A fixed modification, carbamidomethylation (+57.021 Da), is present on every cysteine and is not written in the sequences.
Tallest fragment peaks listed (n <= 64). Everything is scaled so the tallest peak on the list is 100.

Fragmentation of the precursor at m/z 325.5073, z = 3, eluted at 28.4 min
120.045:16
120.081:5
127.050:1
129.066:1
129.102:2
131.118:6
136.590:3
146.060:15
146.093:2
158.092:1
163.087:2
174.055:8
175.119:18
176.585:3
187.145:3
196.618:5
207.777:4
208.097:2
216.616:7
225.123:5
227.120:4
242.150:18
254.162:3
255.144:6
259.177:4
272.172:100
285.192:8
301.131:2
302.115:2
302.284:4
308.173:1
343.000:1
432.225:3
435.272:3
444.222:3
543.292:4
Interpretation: GQVFDVGPR
How sure: probable
Calculated monoisotopic mass: 973.4981 Da
Protein match: Mitogen-activated protein kinase 1 (MAPK1, P28482)
Taxon: Homo sapiens
Neutral mass: 973.500 Da
Residues whose order the peaks leave open: G1-F4, D5-G7
Fragment matches: y1 (175.119), y2 (272.172), y2^2+ (136.590), y5 (543.292), b4 (432.225), y2-H2O (254.162), y2-NH3 (255.144), a2 (158.092), imm F (120.081)

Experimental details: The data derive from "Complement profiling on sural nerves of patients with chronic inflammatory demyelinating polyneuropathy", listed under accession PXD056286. Species: Homo sapiens. Conditions of this sample: material: sural nerve. Proteins were proteolysed with trypsin. Note that the data were acquired on Q Exactive HF with HCD fragmentation.